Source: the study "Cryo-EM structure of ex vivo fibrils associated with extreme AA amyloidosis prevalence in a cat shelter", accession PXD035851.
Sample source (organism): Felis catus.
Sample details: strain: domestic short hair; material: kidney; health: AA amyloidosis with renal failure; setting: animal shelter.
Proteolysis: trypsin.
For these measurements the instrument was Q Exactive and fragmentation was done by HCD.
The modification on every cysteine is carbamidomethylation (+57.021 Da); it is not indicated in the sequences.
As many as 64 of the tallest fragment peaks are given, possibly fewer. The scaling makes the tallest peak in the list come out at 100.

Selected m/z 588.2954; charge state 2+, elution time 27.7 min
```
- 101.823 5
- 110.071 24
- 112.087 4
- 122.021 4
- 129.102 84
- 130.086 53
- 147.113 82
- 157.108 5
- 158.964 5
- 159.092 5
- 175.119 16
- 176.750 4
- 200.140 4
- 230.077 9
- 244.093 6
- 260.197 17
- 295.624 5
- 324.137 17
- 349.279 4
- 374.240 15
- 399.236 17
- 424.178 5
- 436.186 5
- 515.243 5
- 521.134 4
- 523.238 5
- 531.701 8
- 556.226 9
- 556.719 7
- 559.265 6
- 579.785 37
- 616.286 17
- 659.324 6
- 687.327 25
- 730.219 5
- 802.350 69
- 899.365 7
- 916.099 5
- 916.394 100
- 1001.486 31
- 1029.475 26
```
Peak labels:
| m/z | ion |
|---|---|
| 112.087 | immonium R-NH3 |
| 129.102 | y1-H2O |
| 130.086 | y1-NH3 |
| 147.113 | y1 |
| 230.077 | internal-N[+0.9840]N |
| 244.093 | internal-GAN[+0.9840] |
| 260.197 | y2 |
| 374.240 | y3 |
| 399.236 | b3 |
| 515.243 | b9 2+ |
| 559.265 | b4 |
| 579.785 | prec-NH3 2+ |
| 616.286 | b5 |
| 687.327 | b6 |
| 802.350 | b7 |
| 899.365 | b8-NH3 |
| 916.394 | b8 |
| 1001.486 | a9 |
| 1029.475 | b9 |
Best match: RLECGAN[+0.9840]NIK
P(correct): 99%
Mods: deamidation on N7
Mass error: -0.2 ppm
Share of listed intensity explained: 80%
Cleavages seen: 7 of 9
Taxon: Felis catus
Neutral mass: 1174.576 Da